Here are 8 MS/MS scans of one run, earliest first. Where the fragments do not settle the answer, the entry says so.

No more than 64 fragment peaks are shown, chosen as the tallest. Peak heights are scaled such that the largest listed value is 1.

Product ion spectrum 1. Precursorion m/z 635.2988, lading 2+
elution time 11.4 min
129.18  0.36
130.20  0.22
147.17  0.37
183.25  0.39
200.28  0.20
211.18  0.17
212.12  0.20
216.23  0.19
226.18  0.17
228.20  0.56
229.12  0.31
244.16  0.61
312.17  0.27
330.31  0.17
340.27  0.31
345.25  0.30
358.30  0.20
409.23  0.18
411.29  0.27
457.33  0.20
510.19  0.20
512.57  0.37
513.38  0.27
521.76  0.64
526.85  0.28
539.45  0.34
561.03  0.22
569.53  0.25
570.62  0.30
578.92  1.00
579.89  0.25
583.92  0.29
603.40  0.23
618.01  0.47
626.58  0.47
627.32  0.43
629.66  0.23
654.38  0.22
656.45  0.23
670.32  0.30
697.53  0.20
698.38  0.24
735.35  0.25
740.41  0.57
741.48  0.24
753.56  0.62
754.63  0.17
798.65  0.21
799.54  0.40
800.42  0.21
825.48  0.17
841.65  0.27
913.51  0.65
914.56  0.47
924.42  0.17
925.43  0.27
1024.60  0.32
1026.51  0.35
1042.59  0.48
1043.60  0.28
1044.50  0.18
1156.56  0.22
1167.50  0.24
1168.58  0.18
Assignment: LNEC[Carbamidomethyl]VDH[Carbamidomethyl]TPK (more likely than not, 75%)
Fragment ions: 578.92 is y9^2, 913.51 is y7, 521.76 is y8^2, 753.56 is y6, 244.16 is y2, 228.20 is b2, 1042.59 is y8, 626.58 is p-H2O^2, 914.56 is y7 M+1, 147.17 is y1, 129.18 is y1-H2O, 1026.51 is b8, 539.45 is y4, 340.27 is b3-NH3, 345.25 is y3, 1043.60 is y8 M+1, 925.43 is b7, 654.38 is y5, 1156.56 is y9, 200.28 is a2, 457.33 is y7^2, 226.18 is y2-H2O, 754.63 is y6 M+1, 211.18 is b2-NH3

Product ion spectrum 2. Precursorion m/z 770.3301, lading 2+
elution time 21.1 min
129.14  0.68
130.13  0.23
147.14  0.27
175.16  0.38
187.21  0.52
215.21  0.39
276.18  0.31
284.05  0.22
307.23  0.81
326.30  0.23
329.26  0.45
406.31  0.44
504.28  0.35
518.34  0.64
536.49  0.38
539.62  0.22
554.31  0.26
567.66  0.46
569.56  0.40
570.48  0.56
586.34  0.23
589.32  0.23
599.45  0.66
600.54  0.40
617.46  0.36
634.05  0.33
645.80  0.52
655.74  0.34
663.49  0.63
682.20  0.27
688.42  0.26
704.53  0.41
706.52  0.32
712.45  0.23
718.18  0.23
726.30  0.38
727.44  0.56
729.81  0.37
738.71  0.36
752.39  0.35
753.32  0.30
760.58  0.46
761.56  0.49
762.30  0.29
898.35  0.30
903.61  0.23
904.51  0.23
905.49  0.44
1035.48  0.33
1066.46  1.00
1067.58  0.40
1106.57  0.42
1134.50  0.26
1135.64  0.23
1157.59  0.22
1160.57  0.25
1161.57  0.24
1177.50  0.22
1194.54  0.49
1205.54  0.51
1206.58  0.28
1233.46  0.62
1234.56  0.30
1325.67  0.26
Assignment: DVMQGTDEHVVC[Carbamidomethyl]K with a sodium ion in place of a proton (+21.982 Da); the site is not settled (highly likely, 90%)
Fragment ions: 1066.46 is y9, 307.23 is y2, 129.14 is y1-H2O, 518.34 is b9^2, 663.49 is y11^2, 1233.46 is b11, 187.21 is a2, 761.56 is p-H2O^2, 1194.54 is y10, 406.31 is y3, 1067.58 is y9 M+1, 215.21 is b2, 617.46 is b11^2, 1035.48 is b9, 1234.56 is b11 M+1, 898.35 is b8, 147.14 is y1, 1134.50 is b10, 1325.67 is y11, 1135.64 is b10 M+1, 1177.50 is y10-NH3

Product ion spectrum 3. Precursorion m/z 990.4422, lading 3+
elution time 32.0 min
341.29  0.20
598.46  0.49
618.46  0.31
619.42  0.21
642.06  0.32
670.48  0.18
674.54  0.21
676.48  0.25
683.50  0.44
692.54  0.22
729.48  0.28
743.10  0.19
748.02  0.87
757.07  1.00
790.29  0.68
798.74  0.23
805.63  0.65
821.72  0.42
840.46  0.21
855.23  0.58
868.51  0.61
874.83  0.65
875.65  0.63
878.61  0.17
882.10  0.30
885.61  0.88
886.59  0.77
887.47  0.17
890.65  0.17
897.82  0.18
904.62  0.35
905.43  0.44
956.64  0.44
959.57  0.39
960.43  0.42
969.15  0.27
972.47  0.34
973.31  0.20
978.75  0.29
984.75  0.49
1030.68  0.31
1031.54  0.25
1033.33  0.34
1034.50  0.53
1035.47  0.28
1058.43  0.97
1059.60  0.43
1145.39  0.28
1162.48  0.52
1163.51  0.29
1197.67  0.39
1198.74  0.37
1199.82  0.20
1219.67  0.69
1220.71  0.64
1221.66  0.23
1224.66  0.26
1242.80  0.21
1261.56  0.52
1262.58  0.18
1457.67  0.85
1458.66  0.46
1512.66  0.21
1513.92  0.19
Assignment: FPDREENAVHSTEPVVQEN[Deamidated]GDEAGEGR (almost certain, 99%)
Fragment ions: 757.07 is b13^2, 1058.43 is b9, 1457.67 is y14, 790.29 is y8, 805.63 is b14^2, 855.23 is b15^2, 1034.50 is y10, 1261.56 is y12, 1162.48 is y11, 598.46 is b10^2, 984.75 is p-H2O^3, 1458.66 is y14 M+1, 956.64 is y18^2, 905.43 is y9, 1059.60 is b9 M+1, 959.57 is b8 or b17-H2O^2, 904.62 is b16^2, 1033.33 is b18^2, 642.06 is b11^2, 618.46 is y6, 1163.51 is y11 M+1, 729.48 is y14^2, 1145.39 is y11-NH3, 1035.47 is y10 M+1, 692.54 is b12^2, 1512.66 is b13, 1262.58 is y12 M+1

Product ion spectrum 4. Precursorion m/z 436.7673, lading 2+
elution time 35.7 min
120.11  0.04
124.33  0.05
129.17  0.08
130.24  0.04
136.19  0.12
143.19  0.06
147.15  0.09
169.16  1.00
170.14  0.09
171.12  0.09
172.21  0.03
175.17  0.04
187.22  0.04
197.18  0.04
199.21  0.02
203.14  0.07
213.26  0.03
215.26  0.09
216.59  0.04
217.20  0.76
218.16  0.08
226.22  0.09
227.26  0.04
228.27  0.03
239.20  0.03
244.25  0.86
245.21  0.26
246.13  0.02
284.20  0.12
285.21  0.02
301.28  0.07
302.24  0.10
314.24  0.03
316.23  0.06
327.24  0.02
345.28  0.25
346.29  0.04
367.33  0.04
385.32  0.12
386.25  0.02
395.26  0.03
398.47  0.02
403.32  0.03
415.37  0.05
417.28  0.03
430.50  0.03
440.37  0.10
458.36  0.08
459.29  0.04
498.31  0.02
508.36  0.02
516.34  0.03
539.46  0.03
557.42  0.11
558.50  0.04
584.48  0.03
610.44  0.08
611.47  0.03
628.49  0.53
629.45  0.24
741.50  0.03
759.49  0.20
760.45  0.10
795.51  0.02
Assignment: LMAVLTPK (almost certain, 99%)
Fragment ions: 244.25 is y2, 217.20 is a2, 628.49 is y6, 245.21 is b2, 345.28 is y3, 629.45 is b6, 759.49 is y7, 557.42 is y5, 760.45 is y7 M+1, 440.37 is y4-H2O, 226.22 is y2-H2O, 147.15 is y1, 610.44 is y6-H2O, 129.17 is y1-H2O, 458.36 is y4, 316.23 is b3, 415.37 is b4, 558.50 is y5 M+1, 741.50 is y7-H2O, 539.46 is y5-H2O, 327.24 is y3-H2O

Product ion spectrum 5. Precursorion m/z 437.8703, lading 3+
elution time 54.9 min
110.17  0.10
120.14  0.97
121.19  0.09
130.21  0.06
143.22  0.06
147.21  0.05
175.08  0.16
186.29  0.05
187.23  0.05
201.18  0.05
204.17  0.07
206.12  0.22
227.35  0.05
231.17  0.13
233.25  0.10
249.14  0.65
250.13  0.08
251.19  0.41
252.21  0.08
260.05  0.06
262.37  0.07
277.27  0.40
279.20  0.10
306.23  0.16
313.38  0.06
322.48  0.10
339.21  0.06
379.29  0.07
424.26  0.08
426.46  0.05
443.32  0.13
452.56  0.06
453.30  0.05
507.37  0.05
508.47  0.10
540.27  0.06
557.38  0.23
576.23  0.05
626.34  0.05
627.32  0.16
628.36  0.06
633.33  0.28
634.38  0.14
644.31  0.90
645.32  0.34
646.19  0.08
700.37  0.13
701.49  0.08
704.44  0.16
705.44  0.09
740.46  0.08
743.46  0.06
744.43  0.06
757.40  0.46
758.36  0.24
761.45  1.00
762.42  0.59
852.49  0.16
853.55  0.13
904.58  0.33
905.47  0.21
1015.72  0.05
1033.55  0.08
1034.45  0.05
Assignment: MFEFLSNHMR (almost certain, 99%)
Fragment ions: 120.14 is imm(F), 644.31 is y5, 757.40 is y6, 251.19 is a2, 645.32 is y5 M+1, 904.58 is y7, 758.36 is y6 M+1, 557.38 is y4, 905.47 is y7 M+1, 627.32 is y5-NH3, 306.23 is y2, 175.08 is y1, 443.32 is y3, 508.47 is y8-H2O^2, 279.20 is b2, 110.17 is imm(H), 1033.55 is y8, 740.46 is y6-NH3, 379.29 is y6^2, 540.27 is y4-NH3, 628.36 is y5-NH3 M+1, 626.34 is y5-H2O, 1034.45 is y8 M+1

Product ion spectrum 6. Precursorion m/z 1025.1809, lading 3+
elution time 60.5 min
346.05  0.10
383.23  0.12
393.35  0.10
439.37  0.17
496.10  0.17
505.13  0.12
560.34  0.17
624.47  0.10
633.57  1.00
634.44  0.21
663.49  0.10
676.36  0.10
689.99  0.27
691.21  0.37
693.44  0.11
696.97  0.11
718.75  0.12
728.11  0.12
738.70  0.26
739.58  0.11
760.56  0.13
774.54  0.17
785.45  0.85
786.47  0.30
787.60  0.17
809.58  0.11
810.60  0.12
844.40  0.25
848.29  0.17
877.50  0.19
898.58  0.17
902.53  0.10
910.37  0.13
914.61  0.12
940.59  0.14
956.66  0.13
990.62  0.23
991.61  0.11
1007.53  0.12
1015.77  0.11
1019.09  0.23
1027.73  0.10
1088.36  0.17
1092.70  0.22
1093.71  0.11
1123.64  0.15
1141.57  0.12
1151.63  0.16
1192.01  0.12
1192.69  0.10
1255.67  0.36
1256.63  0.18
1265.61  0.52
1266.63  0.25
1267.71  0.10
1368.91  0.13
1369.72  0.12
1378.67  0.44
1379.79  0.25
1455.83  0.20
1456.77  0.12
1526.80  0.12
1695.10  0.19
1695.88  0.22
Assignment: NRPSHVWLC[Carbamidomethyl]DLPAASLNDQLPQHTFR picked at isotope +1 (highly likely, 95%)
Fragment ions: 633.57 is b10^2, 785.45 is y6, 1265.61 is b10, 1378.67 is b11, 1255.67 is y10, 786.47 is y6 M+1, 689.99 is b11^2, 738.70 is b12^2, 1266.63 is b10 M+1, 1379.79 is b11 M+1, 1019.09 is p-H2O^3, 990.62 is b8, 1455.83 is y12, 877.50 is b7, 1256.63 is y10 M+1, 898.58 is y7, 1088.36 is b19^2, 848.29 is y15^2, 439.37 is b7^2, 560.34 is y4, 496.10 is b8^2, 1123.64 is y9-H2O, 1192.01 is y20^2, 1141.57 is y9, 1526.80 is y13, 1456.77 is y12 M+1, 809.58 is b14^2, 991.61 is b8 M+1, 902.53 is y23^3, 393.35 is y6^2

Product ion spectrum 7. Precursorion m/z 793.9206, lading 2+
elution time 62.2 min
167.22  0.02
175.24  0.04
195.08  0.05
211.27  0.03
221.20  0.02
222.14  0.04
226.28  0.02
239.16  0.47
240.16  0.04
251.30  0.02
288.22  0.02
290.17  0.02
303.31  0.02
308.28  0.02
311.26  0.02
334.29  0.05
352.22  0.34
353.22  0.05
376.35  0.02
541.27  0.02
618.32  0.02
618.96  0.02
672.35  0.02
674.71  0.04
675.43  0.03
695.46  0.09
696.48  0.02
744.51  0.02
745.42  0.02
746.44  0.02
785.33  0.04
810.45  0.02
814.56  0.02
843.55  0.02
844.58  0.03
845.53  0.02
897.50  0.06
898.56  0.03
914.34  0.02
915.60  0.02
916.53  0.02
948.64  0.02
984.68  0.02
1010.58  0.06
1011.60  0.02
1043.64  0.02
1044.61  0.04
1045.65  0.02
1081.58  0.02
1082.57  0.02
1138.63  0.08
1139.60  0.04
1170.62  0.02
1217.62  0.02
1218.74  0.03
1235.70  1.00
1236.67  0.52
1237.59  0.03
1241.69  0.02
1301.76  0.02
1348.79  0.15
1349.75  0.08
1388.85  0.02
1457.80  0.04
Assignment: THLPGAISDMIYIR (almost certain, 99%)
Fragment ions: 1235.70 is y11, 1236.67 is y11 M+1, 239.16 is b2, 352.22 is b3, 1348.79 is y12, 695.46 is y5, 1138.63 is y10, 1349.75 is y12 M+1, 897.50 is y7, 1010.58 is y8, 334.29 is b3-H2O, 353.22 is b3 M+1, 1139.60 is y10 M+1, 222.14 is b2-NH3, 175.24 is y1, 211.27 is a2, 898.56 is y7 M+1, 1218.74 is y11-NH3, 618.32 is y11^2, 1081.58 is y9, 696.48 is y5 M+1, 221.20 is b2-H2O, 1011.60 is y8 M+1, 810.45 is y6, 288.22 is y2

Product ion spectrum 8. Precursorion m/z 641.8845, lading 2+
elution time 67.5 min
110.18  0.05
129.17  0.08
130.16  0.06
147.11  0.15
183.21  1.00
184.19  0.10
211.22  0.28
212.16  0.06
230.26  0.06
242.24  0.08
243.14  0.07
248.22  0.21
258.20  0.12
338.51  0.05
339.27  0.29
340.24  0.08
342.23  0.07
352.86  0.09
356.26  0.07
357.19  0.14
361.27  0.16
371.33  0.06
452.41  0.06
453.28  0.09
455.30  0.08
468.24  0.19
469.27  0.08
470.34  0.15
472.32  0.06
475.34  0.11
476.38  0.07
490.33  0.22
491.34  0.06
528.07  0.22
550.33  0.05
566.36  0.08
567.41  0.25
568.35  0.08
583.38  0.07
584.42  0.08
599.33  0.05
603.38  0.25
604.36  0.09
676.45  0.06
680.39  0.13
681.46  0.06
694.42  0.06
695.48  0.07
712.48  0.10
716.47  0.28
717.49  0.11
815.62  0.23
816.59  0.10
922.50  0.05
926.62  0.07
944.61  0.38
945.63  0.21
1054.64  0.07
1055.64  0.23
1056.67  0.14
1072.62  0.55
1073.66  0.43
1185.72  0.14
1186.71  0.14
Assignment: PIQEVIIELTK (almost certain, 99%)
Fragment ions: 183.21 is a2, 1072.62 is y9, 1073.66 is y9 M+1, 944.61 is y8, 339.27 is b3, 716.47 is y6, 211.22 is b2, 603.38 is y5, 567.41 is b5, 1055.64 is y9-NH3, 815.62 is y7, 490.33 is y4, 248.22 is y2, 945.63 is y8 M+1, 468.24 is b4, 361.27 is y3, 147.11 is y1, 1185.72 is y10, 1056.67 is y9-NH3 M+1, 680.39 is b6, 717.49 is y6 M+1, 816.59 is y7 M+1, 604.36 is y5 M+1, 469.27 is b4 M+1, 129.17 is y1-H2O, 568.35 is b5 M+1, 584.42 is y10-H2O^2, 1054.64 is y9-H2O, 926.62 is y8-H2O, 230.26 is y2-H2O, 681.46 is b6 M+1, 491.34 is y4 M+1, 472.32 is y4-H2O, 922.50 is b8, 550.33 is b5-NH3

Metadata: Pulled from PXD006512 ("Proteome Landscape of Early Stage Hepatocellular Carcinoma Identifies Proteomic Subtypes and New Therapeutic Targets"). Source organism: Homo sapiens. enzyme=trypsin. Spectra from Orbitrap Fusion, fragmentation method HCD. MS2 resolution: low (0.5 m/z tolerance).